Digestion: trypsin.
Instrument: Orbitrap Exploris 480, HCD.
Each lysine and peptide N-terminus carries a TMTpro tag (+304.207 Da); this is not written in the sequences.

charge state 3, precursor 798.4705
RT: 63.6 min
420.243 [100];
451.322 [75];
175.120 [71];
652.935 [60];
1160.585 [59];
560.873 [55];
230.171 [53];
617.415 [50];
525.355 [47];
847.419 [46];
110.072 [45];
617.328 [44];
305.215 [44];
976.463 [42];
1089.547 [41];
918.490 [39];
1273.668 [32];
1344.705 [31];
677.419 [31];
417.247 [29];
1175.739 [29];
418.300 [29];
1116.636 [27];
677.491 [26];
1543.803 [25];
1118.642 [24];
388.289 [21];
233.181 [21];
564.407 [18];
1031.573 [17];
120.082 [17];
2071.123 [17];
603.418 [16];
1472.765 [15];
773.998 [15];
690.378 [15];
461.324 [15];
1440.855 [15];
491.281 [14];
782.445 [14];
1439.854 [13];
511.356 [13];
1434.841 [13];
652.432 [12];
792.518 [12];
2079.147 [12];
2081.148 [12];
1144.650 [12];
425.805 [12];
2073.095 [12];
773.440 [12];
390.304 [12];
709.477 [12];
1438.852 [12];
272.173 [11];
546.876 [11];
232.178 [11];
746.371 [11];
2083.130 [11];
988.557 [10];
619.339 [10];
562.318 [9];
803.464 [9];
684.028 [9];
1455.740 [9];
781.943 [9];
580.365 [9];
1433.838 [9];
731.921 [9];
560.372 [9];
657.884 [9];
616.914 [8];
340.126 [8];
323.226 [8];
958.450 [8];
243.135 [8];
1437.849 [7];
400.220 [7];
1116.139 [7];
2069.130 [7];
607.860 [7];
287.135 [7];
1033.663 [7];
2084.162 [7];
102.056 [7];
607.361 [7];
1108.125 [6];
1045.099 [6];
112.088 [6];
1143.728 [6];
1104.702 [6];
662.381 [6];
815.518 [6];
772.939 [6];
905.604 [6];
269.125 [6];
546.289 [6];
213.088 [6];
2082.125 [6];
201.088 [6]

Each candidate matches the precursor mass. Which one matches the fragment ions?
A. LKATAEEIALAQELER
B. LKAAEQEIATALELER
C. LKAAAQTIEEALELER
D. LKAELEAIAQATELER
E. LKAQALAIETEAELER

E - LKAQALAIETEAELER. Compare the matched b and y ions: 9 for A, 9 for B, 9 for C, 9 for D and 23 for E.

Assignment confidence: 99%
Peak assignments: 102.06: immonium E; 112.09: immonium R-NH3; 175.12: y1; 201.09: int EA; 243.14: int IE; 287.14: y2-NH3; 305.22: intact tag; 390.30: a1; 400.22: y3-NH3; 417.25: y3; 418.30: b1; 425.81: b2²⁺; 461.32: b3²⁺; 525.36: b4²⁺; 546.29: y4; 560.87: b5²⁺; 617.33: y5; 617.42: b6²⁺; 652.94: b7²⁺; 709.48: b8²⁺; 746.37: y6; 774.00: b9²⁺; 815.52: b10-H2O²⁺; 847.42: y7; 958.45: y8-H2O; 976.46: y8; 988.56: y15²⁺; 1089.55: y9; 1160.59: y10; 1273.67: y11; 1344.71: y12; 1455.74: y13-NH3; 1472.77: y13; 1543.80: y14